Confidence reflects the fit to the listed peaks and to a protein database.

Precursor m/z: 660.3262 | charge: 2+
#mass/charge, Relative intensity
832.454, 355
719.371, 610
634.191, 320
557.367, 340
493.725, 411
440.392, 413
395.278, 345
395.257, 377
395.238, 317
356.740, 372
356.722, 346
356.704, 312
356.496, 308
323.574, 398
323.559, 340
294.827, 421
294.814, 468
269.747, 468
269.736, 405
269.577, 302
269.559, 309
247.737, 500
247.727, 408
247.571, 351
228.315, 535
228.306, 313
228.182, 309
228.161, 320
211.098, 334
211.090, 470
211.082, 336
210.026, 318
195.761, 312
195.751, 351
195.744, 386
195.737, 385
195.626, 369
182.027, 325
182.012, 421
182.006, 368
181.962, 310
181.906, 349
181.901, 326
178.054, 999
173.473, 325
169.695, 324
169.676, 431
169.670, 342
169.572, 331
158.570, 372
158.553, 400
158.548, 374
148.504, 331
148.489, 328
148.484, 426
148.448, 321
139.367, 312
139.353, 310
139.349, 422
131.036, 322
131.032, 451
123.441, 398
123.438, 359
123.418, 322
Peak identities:
m/z 719.371: y6
m/z 832.454: y7 +L
Top candidate: SAEEALSKEEAR
Estimated confidence: uncertain, 60%
Runners-up: none close

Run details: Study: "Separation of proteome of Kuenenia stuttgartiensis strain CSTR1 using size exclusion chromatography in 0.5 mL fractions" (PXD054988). The sample comes from Candidatus Kuenenia stuttgartensis. The sample: run type: fraction series; strain: CSTR1; material: cell extract; extract: size exclusion fraction F18 (0.5 mL); fraction: F18. Digestion protease: trypsin. MS instrument: Orbitrap Fusion | fragmentation: HCD.